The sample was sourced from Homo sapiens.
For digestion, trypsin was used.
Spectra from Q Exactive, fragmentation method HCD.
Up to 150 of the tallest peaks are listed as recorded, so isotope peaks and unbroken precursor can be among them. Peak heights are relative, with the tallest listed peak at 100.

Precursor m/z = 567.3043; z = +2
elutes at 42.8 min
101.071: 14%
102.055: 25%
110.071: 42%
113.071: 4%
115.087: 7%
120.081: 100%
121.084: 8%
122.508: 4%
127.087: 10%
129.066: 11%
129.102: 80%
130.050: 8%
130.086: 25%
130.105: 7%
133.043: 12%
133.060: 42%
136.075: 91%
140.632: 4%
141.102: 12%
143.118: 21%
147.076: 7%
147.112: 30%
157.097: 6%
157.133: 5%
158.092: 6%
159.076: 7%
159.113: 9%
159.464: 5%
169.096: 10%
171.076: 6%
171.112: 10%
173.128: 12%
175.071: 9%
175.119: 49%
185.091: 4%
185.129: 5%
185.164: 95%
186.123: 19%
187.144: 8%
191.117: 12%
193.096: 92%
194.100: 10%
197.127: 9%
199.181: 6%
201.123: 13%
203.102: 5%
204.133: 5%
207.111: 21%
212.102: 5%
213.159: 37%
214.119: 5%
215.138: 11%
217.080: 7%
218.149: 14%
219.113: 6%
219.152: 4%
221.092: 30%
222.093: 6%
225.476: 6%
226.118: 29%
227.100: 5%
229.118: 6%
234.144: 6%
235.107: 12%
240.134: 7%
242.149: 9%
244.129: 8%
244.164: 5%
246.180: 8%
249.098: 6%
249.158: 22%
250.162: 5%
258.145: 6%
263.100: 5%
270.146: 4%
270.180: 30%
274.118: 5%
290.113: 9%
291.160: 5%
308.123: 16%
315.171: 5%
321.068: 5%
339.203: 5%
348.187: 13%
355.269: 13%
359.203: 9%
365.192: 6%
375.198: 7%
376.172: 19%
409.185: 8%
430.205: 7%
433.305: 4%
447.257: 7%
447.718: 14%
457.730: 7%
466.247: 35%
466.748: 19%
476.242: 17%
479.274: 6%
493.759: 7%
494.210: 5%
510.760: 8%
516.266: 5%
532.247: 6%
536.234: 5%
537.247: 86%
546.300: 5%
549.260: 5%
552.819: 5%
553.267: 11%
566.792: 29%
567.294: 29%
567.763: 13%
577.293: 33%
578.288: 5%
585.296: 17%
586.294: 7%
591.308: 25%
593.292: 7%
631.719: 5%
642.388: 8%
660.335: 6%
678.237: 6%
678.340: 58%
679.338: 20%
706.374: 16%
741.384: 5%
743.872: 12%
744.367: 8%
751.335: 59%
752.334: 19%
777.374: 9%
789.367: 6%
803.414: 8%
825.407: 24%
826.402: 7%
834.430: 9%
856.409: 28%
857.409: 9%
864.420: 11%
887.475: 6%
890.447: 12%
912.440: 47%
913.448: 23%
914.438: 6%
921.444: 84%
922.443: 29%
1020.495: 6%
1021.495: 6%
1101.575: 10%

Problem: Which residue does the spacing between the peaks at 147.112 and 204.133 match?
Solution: Measured gap 57.021 versus residue mass 57.021: a match to glycine (G).

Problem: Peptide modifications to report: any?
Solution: Yes, the peptide is modified: carbamidomethylation on C5.

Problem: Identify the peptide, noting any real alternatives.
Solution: LVGIC[Carbamidomethyl]GSVGSGK (0.99)

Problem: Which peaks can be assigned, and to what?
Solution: 129.102: y1-H2O | 130.086: y1-NH3 | 130.105: y1-H2O M+1 | 133.043: imm(C(cam)) | 147.112: y1 | 185.164: a2 | 186.123: y2-H2O | 204.133: y2 | 213.159: b2 | 226.118: GSV-H2O internal | 244.129: GSV internal | 270.180: b3 | 348.187: y4 | 376.172: y8²⁺ | 447.257: y5 | 510.760: y11²⁺ | 591.308: y7 | 751.335: y8 | 752.334: y8 M+1 | 864.420: y9 | 921.444: y10 | 922.443: y10 M+1
Likely co-fragmented peptide: GYSFTTTAER (2+, m/z 566.77): 175.119: y1 | 221.092: b2 | 308.123: b3 | 375.198: y3 | 476.242: y4 | 577.293: y5 | 678.340: y6 | 825.407: y7 | 912.440: y8